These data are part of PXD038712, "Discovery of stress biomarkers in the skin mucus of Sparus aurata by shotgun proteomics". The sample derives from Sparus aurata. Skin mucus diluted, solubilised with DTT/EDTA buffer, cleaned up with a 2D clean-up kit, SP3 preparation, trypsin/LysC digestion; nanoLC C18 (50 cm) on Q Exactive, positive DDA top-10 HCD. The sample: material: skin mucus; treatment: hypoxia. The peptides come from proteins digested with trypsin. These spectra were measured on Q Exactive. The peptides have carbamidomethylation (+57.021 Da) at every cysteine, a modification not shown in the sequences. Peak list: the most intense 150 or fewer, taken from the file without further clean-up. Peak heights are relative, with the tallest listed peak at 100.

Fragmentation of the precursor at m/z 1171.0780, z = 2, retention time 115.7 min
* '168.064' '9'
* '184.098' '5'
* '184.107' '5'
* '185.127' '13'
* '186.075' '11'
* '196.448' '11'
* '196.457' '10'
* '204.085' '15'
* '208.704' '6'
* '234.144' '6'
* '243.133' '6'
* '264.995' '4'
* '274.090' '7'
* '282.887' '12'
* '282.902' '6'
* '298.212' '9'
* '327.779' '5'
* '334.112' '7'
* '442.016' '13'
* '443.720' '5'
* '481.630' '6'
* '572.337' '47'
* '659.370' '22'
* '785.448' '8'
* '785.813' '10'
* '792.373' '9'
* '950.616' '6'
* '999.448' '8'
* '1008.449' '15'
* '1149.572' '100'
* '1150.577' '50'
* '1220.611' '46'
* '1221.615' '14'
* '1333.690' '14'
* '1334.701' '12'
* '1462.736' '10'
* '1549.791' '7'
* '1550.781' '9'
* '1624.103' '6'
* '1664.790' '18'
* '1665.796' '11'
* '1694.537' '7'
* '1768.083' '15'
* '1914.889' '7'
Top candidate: AILESYDSELAPTEYSPQLSK
Chance of being right: 99%
Modified residues: none
Formula: C104H161N23O38
Calculated mass: 2340.1373 Da
Error: +1.8 ppm
Matched intensity: 66%
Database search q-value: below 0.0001
Protein's organism: Sparus aurata
Measured neutral mass: 2340.141 Da
Residues the ladder does not order: A1-I2, S5-Y6, P12-Y15, P17-L19, S20-K21
Peak identities: 185.127 (b2); 234.144 (y2); 243.133 (LE internal); 298.212 (b3); 572.337 (y5); 659.370 (y6); 792.373 (b7); 1008.449 (b9); 1149.572 (y10); 1150.577 (y10 isotope); 1220.611 (y11); 1221.615 (y11 isotope); 1333.690 (y12); 1334.701 (y12 isotope); 1462.736 (y13); 1664.790 (y15); 1665.796 (y15 isotope); 1914.889 (y17)